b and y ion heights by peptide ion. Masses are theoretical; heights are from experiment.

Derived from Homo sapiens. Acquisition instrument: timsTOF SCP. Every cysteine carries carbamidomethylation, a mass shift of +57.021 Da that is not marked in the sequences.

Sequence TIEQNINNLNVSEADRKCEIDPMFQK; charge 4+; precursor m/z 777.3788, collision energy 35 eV
- 215.139 / 1000 b2
- 344.182 / 553 b3
- 422.240 / 776 y3
- 472.240 / 165 b4
- 553.280 / 259 y4
- 586.283 / 506 b5
- 650.333 / 929 y5
- 699.367 / 682 b6
- 726.360 / 906 y11^2+
- 765.360 / 776 y6
- 783.874 / 529 y12^2+
- 813.410 / 435 b7
- 819.392 / 106 y13^2+
- 878.444 / 600 y7
- 883.914 / 494 y14^2+
- 906.448 / 670 b16^2+
- 927.430 / 682 y15^2+
- 927.453 / 212 b8
- 976.964 / 494 y16^2+
- 1033.985 / 553 y17^2+
- 1154.580 / 553 b10
- 1204.570 / 435 y20^2+
- 1261.112 / 847 y21^2+

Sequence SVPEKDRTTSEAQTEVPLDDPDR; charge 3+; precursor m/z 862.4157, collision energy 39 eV
- 271.153 / 335 b5^2+
- 414.198 / 1000 y7^2+
- 615.802 / 112 b11^2+
- 617.253 / 96 y5
- 656.325 / 575 b6
- 715.350 / 223 b13^2+
- 742.847 / 473 y13^2+
- 786.363 / 298 y14^2+
- 830.395 / 356 b15^2+
- 928.455 / 356 b17^2+
- 984.997 / 324 b18^2+
- 1042.511 / 367 b19^2+
- 1087.022 / 335 y19^2+

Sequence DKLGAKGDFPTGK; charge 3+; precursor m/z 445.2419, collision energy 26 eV
- 244.129 / 303 b2
- 305.182 / 1000 y3
- 335.698 / 679 b7^2+
- 357.213 / 615 b3
- 402.235 / 963 y4
- 414.235 / 550 b4
- 425.227 / 688 y8^2+
- 460.745 / 688 y9^2+
- 489.256 / 780 y10^2+
- 545.798 / 284 y11^2+
- 549.303 / 908 y5
- 565.796 / 642 b11^2+
- 609.846 / 523 y12^2+
- 613.367 / 211 b6
- 664.330 / 239 y6
- 721.352 / 422 y7
- 785.415 / 83 b8
- 849.446 / 83 y8
- 932.484 / 596 b9

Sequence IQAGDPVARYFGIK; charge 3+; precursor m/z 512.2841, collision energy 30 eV
- 242.150 / 627 b2
- 317.218 / 373 y3
- 525.808 / 880 y9^2+
- 627.350 / 761 y5
- 638.328 / 821 b12^2+
- 647.351 / 1000 y12^2+
- 854.488 / 806 y7
- 1050.609 / 522 y9

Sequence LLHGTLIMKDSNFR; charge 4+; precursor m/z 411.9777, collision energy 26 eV
- 322.187 / 221 y2
- 364.234 / 1000 b3
- 436.230 / 253 y3
- 449.216 / 600 y7^2+
- 522.303 / 842 b5
- 523.262 / 832 y4
- 562.300 / 379 y9^2+
- 635.388 / 379 b6
- 638.289 / 400 y5
- 641.335 / 674 y11^2+
- 766.384 / 495 y6
- 766.406 / 337 y13^2+
- 897.425 / 200 y7

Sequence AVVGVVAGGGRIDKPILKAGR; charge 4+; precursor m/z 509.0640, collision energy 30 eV
- 216.140 / 150 y4^2+
- 232.140 / 124 y2
- 272.682 / 353 y5^2+
- 303.178 / 229 y3
- 327.203 / 232 b4
- 377.750 / 974 y7^2+
- 431.272 / 753 y4
- 441.798 / 350 y8^2+
- 525.340 / 132 b6
- 544.357 / 897 y5
- 657.441 / 147 y6
- 662.415 / 182 y12^2+
- 690.925 / 91 y13^2+
- 710.420 / 185 b9
- 719.436 / 679 y14^2+
- 754.493 / 371 y7
- 754.955 / 471 y15^2+
- 804.489 / 1000 y16^2+
- 854.023 / 229 y17^2+
- 882.534 / 65 y18^2+
- 882.588 / 256 y8
- 997.615 / 29 y9
- 1110.699 / 200 y10